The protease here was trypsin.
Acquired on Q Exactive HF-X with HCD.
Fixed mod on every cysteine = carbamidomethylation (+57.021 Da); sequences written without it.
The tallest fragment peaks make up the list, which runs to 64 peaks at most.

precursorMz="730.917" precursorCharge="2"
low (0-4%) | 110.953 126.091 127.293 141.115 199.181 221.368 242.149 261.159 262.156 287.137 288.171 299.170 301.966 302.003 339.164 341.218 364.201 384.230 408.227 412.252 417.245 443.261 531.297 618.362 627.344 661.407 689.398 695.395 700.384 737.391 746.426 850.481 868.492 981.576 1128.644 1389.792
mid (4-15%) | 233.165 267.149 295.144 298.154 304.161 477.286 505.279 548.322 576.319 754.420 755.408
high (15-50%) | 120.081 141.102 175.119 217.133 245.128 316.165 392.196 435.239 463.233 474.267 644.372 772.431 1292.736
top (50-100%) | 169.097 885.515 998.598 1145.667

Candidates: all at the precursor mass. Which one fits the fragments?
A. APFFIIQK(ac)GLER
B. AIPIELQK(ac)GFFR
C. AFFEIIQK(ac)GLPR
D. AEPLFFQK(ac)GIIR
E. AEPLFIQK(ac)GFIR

Choose A, APFFIIQK(ac)GLER. Tally of matched b and y ions: 18 for A, 3 for B, 4 for C, 3 for D and 3 for E.

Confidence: confident, 99%
Peak annotations: {"Imm-F": 120.081, "Imm-K(ac)-NH3": 126.091, "a2": 141.102, "b2": 169.097, "y1": 175.119, "int PF-CO": 217.133, "int FI-CO": 233.165, "int IQ": 242.149, "int PF": 245.128, "int FI": 261.159, "int FF-CO": 267.149, "y2-NH3": 287.137, "a3": 288.171, "int FF": 295.144, "b3-H2O": 298.154, "int QK(ac)": 299.170, "y2": 304.161, "b3": 316.165, "int K(ac)GL": 341.218, "int PFF": 392.196, "int FFI": 408.227, "int IQK(ac)": 412.252, "y3": 417.245, "a4": 435.239, "y7^2": 443.261, "b4": 463.233, "y4": 474.267, "int PFFI": 505.279, "a5": 548.322, "b5": 576.319, "int PFFII": 618.362, "y5-NH3": 627.344, "y5": 644.372, "a6": 661.407, "b6": 689.398, "y11^2": 695.395, "int PFFIIQ": 746.426, "y6-H2O": 754.420, "y6-NH3": 755.408, "y6": 772.431, "y7-NH3": 868.492, "y7": 885.515, "y8-NH3": 981.576, "y8": 998.598, "y9-NH3": 1128.644, "y9": 1145.667, "y10": 1292.736, "y11": 1389.792}